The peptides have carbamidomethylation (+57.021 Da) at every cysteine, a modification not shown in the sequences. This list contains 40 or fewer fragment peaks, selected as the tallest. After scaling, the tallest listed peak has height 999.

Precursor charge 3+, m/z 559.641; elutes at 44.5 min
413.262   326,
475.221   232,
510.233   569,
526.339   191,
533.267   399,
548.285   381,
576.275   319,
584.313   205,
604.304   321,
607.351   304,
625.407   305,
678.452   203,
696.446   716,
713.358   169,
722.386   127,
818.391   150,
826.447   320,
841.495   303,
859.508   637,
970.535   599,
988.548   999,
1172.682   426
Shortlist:
- YGGVGAAIEYAVLH(+15.99)LK (35%)
Neutral mass: 1675.901 Da
Annotation:
413.262   326 <?>,
475.221   232 <?>,
510.233   569 <?>,
526.339   191 <y4>,
533.267   399 <?>,
548.285   381 <a7>,
576.275   319 <b7>,
584.313   205 <?>,
604.304   321 <?>,
607.351   304 <?>,
625.407   305 <y5>,
678.452   203 <?>,
696.446   716 <y6>,
713.358   169 <?>,
722.386   127 <?>,
818.391   150 <b9>,
826.447   320 <?>,
841.495   303 <?>,
859.508   637 <y7>,
970.535   599 <y8-18>,
988.548   999 <y8>,
1172.682   426 <y10>

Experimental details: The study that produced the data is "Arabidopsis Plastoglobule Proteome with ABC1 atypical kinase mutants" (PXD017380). Sample species: Arabidopsis thaliana. Sample details: strain: Col-0; time: 2.5 weeks growth; medium: soil, 16 hour photoperiod. Digestion protease: trypsin. Spectra from Q Exactive.